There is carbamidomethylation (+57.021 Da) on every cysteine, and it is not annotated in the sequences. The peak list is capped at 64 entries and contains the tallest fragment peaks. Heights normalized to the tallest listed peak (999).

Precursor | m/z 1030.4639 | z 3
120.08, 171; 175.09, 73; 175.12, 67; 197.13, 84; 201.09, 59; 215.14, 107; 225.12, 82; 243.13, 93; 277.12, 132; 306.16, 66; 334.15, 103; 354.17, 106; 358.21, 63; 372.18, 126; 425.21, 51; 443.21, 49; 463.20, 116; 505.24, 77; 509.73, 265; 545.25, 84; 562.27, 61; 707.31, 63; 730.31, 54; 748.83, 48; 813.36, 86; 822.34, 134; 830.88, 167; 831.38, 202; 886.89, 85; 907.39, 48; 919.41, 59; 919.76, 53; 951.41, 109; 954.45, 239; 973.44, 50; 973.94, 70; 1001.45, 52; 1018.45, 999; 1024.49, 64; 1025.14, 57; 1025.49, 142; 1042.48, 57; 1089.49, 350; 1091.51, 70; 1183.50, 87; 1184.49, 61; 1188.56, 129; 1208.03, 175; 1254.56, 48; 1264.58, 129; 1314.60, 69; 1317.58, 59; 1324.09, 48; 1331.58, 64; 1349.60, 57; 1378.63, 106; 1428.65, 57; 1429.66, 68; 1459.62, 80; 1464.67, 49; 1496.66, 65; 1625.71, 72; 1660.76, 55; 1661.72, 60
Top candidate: FWEVISDEHGIDPTGSYHGDSDLQ[Deamidated]LDR (0.60)
Neutral mass: 3088.370 Da
Ions assigned:
ion	m/z
y1	175.12
y15	1661.72
y15++	831.38
y18++	973.94
y19++	1042.48
y22++	1208.03
y23++	1264.58
y25++	1378.63
b2	334.15
b3	463.20
b4	562.27
b12	1428.65
y6-NH3++	372.18
y9-H2O	1001.45
a2	306.16
immonium F	120.08
b12 iso1	1429.66

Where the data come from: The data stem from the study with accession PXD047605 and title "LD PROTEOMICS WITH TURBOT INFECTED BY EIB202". Taxon: Scophthalmus maximus. The sample: material: liver lipid droplets; time: 48 hours post-injection; treatment: PBS injection (control). The protein sample was treated with trypsin for digestion. Mass spectrometer: Q Exactive HF. Fragmentation method: HCD.